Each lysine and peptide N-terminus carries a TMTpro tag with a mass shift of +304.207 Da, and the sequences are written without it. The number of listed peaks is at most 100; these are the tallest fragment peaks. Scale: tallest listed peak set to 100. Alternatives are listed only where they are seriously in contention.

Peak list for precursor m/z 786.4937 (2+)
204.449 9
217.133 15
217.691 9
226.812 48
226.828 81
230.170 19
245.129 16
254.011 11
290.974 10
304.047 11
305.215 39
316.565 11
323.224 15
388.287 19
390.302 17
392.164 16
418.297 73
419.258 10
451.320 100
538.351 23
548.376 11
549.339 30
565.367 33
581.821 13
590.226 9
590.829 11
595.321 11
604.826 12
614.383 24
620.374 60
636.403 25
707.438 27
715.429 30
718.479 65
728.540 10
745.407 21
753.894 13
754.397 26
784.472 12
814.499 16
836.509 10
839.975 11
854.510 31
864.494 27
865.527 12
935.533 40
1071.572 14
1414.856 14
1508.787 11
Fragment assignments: 451.320: y1, 718.479: y4, 418.297: b1, 565.367: b2, 636.403: b3, 707.438: b4, 854.510: b5, 390.302: a1, 305.215: cleaved tag
Assignment: IFAAFPGLK
Conf.: 0.98
Modifications: only the fixed ones; Calculated monoisotopic mass: 1570.9732 Da; Error: -0.2 ppm; Cleavages seen: 6 of 8; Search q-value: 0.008; Measured neutral mass: 1570.973 Da; Order not shown by the fragments: P6-L8

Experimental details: Proteolysis was carried out with trypsin. The data come from Orbitrap Fusion Lumos.